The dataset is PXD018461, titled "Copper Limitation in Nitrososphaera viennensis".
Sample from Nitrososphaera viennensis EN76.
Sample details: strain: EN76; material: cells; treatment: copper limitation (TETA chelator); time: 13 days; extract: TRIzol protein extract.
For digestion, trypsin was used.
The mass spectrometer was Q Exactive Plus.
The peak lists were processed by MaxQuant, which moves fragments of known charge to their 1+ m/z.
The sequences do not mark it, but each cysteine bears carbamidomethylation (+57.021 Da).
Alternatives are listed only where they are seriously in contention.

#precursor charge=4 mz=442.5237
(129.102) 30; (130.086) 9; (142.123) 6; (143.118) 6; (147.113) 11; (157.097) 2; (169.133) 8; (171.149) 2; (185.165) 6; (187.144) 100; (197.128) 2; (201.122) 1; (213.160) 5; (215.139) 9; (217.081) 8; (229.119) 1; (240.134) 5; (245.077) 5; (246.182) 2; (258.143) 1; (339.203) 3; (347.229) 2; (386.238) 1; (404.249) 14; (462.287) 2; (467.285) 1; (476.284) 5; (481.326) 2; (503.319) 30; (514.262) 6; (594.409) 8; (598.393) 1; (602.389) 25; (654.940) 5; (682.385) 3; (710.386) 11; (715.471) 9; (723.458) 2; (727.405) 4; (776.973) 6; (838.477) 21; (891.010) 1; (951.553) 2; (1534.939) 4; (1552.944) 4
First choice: TIDELRPVKIVVGTVK
ID confidence: 0.99
Elemental formula: C80H143N21O23
Calculated mass: 1766.0666 Da
Error: -0.5 ppm
Share of listed intensity explained: 81%
Cleavages seen: 10 of 15
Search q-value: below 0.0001
Source protein: Exosome complex component Rrp41 (ecx1, A0A060HEZ9)
Species: Nitrososphaera viennensis
Precursor neutral mass: 1766.066 Da
Stretches of unproven order: T1-I2, D3-E4, R6-K9
Peaks accounted for:
(129.102) 30 y1-H2O; (130.086) 9 y1-NH3; (142.123) 6 ?; (143.118) 6 ?; (147.113) 11 y1; (157.097) 2 internal-VG; (169.133) 8 ?; (171.149) 2 ?; (185.165) 6 internal-IV-CO; (187.144) 100 a2; (197.128) 2 b2-H2O; (201.122) 1 internal-TV; (213.160) 5 internal-IV; (215.139) 9 b2; (217.081) 8 internal-DE-CO; (229.119) 1 internal-ID; (240.134) 5 internal-VGT-H2O; (245.077) 5 internal-DE; (246.182) 2 y2; (258.143) 1 internal-VGT; (339.203) 3 ?; (347.229) 2 y3; (386.238) 1 y4-H2O; (404.249) 14 y4; (462.287) 2 ?; (467.285) 1 ?; (476.284) 5 ?; (481.326) 2 internal-RPVK; (503.319) 30 y5; (514.262) 6 internal-DELR; (594.409) 8 ?; (598.393) 1 y11 2+; (602.389) 25 y6; (654.940) 5 y12 2+; (682.385) 3 ?; (710.386) 11 b6-H2O; (715.471) 9 y7; (723.458) 2 ?; (727.405) 4 ?; (776.973) 6 y14 2+; (838.477) 21 ?; (891.010) 1 ?; (951.553) 2 ?; (1534.939) 4 y14-H2O; (1552.944) 4 y14